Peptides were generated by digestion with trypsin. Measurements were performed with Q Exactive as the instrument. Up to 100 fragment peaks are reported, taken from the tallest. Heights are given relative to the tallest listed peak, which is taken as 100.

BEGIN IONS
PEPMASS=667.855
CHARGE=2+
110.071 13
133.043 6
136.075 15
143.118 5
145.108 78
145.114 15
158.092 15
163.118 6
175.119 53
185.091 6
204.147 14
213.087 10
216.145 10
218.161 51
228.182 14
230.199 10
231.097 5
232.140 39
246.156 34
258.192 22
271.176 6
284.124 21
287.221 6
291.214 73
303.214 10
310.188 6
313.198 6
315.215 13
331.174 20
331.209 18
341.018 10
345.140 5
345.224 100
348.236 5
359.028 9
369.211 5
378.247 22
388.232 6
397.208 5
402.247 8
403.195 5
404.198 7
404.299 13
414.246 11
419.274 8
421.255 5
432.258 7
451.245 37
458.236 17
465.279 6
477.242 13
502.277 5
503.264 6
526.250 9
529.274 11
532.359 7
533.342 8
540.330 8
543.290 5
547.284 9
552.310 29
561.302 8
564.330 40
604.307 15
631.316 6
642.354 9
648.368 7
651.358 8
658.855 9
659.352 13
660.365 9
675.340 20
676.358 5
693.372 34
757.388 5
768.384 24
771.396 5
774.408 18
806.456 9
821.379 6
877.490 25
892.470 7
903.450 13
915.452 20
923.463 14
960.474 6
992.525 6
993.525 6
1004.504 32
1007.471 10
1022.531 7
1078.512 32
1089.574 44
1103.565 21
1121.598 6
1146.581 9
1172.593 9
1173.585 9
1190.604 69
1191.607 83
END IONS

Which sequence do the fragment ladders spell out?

From precursor m/z 667.855 and charge 2+, the neutral mass comes to 1333.695 Da.

y fragments, read from the C-terminus, starting with one water and one proton (19.018):
y1 175.119: +156.101 = R
y3 345.224: +170.105 = maybe A + V, or G + L/I; order not shown
y5 547.284: +202.060 = maybe A + M, or D + S; order not shown
y6 660.365: +113.081 = L/I
y7 774.408: +114.043 = N
y8 903.450: +129.042 = E
y9 1004.504: +101.054 = T
y10 1103.565: +99.061 = V
Subtracting the last y ion from MH+: 231.14 = S with the terminal +144.10

Beginning at a proton (1.007), read the b ions from the N-terminus:
b1 232.140: +231.133 = S with the terminal +144.10
b2 331.209: +99.069 = V
b3 432.258: +101.049 = T
b4 561.302: +129.044 = E
b5 675.340: +114.038 = N

Sequence with mass gaps: [+144.1021]-SVTENL[202.060 Da][170.105 Da]R. Each L may be isoleucine.

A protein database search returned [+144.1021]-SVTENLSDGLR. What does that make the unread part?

202.060 = SD (calculated 202.059)
170.105 = GL (calculated 170.106)
The whole peptide comes to 1333.696 Da, against 1333.695 measured.

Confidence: near certain, 99%
Fragment matches:
  175.12 y1
  345.22 y3
  547.28 y5
  660.37 y6
  774.41 y7
  903.45 y8
  1004.50 y9
  1103.57 y10
  232.14 b1
  331.21 b2
  432.26 b3
  561.30 b4
  675.34 b5
  158.09 y1-NH3
  271.18 y2-NH3
  529.27 y5-H2O
  642.35 y6-H2O
  757.39 y7-NH3
  313.20 b2-H2O
  414.25 b3-H2O
  543.29 b4-H2O
  771.40 b6-NH3
  204.15 a1
  303.21 a2
  658.86 precursor-H2O 2+
  345.14 TEN internal
  145.11 tag ion
  659.35 precursor-H2O 2+ isotope